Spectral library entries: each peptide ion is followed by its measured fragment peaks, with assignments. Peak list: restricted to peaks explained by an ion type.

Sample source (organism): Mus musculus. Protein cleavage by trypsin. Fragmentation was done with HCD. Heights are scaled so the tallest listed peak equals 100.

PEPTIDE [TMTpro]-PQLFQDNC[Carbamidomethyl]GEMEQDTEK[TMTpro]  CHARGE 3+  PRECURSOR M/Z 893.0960
#1 120.081[27%] = immonium F
#2 187.071[4%] = int(GE)
#3 218.059[6%] = int(C[Carbamidomethyl]G)
#4 233.095[5%] = int(EM-CO)
#5 244.093[8%] = int(QD)
#6 261.090[15%] = int(EM)
#7 275.081[6%] = int(NC[Carbamidomethyl])
#8 276.134[6%] = int(FQ)
#9 305.214[12%] = tag ion
#10 347.102[17%] = int(C[Carbamidomethyl]GE)
#11 358.135[5%] = int(QDN)
#12 389.149[5%] = int(MEQ)
#13 390.107[4%] = int(DNC[Carbamidomethyl])
#14 451.320[75%] = y(1)
#15 453.747[5%] = y(5)-H2O^2
#16 461.145[4%] = int(NC[Carbamidomethyl]GE)
#17 502.331[8%] = a(2)
#18 530.326[57%] = b(2)
#19 562.352[8%] = y(2)-H2O
#20 580.363[45%] = y(2)
#21 615.415[18%] = a(3)
#22 643.410[100%] = b(3)
#23 681.410[60%] = y(3)
#24 762.484[11%] = a(4)
#25 778.427[12%] = y(4)-H2O
#26 790.478[83%] = b(4)
#27 796.437[66%] = y(4)
#28 890.541[6%] = a(5)
#29 906.484[11%] = y(5)-H2O
#30 907.469[23%] = y(5)-NH3
#31 918.537[54%] = b(5)
#32 924.495[37%] = y(5)
#33 1033.563[35%] = b(6)
#34 1035.528[13%] = y(6)-H2O
#35 1053.538[30%] = y(6)
#36 1147.606[32%] = b(7)
#37 1184.578[25%] = y(7)
#38 1279.646[7%] = a(8)
#39 1307.639[12%] = b(8)
#40 1364.661[7%] = b(9)
#41 1370.645[11%] = y(9)
#42 1465.711[5%] = a(10)
#43 1476.675[8%] = b(10)-NH3
#44 1493.703[36%] = b(10)
#45 1624.732[10%] = b(11)
#46 1753.786[9%] = b(12)
Confidence: very strong, 99%

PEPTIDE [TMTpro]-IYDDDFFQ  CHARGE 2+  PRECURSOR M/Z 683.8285
#1 120.081[100%] = immonium F
#2 136.076[2%] = immonium Y
#3 147.076[56%] = y(1)
#4 231.061[2%] = int(DD)
#5 276.134[1%] = y(2)-H2O
#6 277.118[7%] = y(2)-NH3
#7 279.097[1%] = int(YD)
#8 294.145[23%] = y(2)
#9 305.214[4%] = tag ion
#10 346.088[1%] = int(DDD)
#11 390.303[5%] = a(1)
#12 418.298[21%] = b(1)
#13 509.151[1%] = int(YDDD)
#14 581.361[8%] = b(2)
#15 696.389[12%] = b(3)
#16 811.415[10%] = b(4)
#17 908.432[3%] = b(5)-H2O
#18 926.442[97%] = b(5)
#19 1045.515[17%] = a(6)
#20 1055.498[1%] = b(6)-H2O
#21 1073.510[47%] = b(6)
#22 1192.583[9%] = a(7)
#23 1220.579[11%] = b(7)
Confidence: very strong, 99%

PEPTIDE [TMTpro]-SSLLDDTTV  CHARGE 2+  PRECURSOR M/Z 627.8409
#1 175.108[6%] = int(TT-CO)
#2 185.092[20%] = int(TT-H2O)
#3 189.087[2%] = int(DT-CO)
#4 199.071[9%] = int(DT-H2O)
#5 201.123[14%] = y(2)-H2O
#6 203.066[3%] = int(DD-CO)
#7 203.103[5%] = int(TT)
#8 217.082[5%] = int(DT)
#9 219.134[40%] = y(2)
#10 229.118[12%] = int(LD)
#11 231.061[8%] = int(DD)
#12 305.213[2%] = tag ion
#13 314.098[20%] = int(DDT-H2O)
#14 332.109[5%] = int(DDT)
#15 344.145[6%] = int(LDD)
#16 392.246[10%] = b(1)
#17 461.267[6%] = b(2)-H2O
#18 479.278[19%] = b(2)
#19 564.367[9%] = a(3)
#20 574.351[9%] = b(3)-H2O
#21 592.362[100%] = b(3)
#22 677.453[5%] = a(4)
#23 705.446[73%] = b(4)
#24 820.473[54%] = b(5)
#25 935.499[75%] = b(6)
#26 1008.549[3%] = a(7)
#27 1018.537[25%] = b(7)-H2O
#28 1036.547[20%] = b(7)
#29 1119.581[7%] = b(8)-H2O
Confidence: very strong, 99%